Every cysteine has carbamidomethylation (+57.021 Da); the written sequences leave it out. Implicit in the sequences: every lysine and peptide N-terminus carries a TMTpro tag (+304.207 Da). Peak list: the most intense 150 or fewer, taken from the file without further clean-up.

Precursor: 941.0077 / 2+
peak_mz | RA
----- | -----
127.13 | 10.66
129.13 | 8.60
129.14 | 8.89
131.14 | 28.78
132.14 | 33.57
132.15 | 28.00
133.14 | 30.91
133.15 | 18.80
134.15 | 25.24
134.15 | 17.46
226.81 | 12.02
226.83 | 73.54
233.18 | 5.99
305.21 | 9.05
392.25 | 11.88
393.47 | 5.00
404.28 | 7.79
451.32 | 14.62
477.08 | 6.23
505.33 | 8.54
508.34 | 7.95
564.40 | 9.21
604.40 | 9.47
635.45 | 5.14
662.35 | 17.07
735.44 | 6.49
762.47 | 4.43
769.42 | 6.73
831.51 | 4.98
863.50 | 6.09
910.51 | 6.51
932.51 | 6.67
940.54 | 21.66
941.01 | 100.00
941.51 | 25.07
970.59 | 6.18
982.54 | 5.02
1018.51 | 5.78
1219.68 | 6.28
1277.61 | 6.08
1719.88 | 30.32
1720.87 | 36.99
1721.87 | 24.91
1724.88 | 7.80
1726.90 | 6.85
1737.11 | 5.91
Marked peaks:
941.01,precursor^2
132.14,tag reporter
133.14,tag reporter
131.14,tag reporter
132.15,tag reporter
134.15,tag reporter
941.51,precursor^2 13C
133.15,tag reporter
134.15,tag reporter
662.35,y6
392.25,b1
127.13,tag reporter
604.40,b3
305.21,whole tag
129.14,tag reporter
129.13,tag reporter
505.33,b2
735.44,b4
863.50,b5
1277.61,y11
1018.51,y9
Suggested sequence: SIVMQLQDVAESTR, highly likely, 90%
Modified residues: only the fixed ones | Monoisotopic mass: 1879.9998 Da | Precursor error: +0.6 ppm | Explained intensity: 56% | Cleavages seen: 6 of 13 | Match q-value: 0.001 | Measured neutral mass: 1880.001 Da | Order taken from the database: L6-D8, V9-R14

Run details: The digestion used trypsin. Spectra were acquired on Orbitrap Fusion Lumos.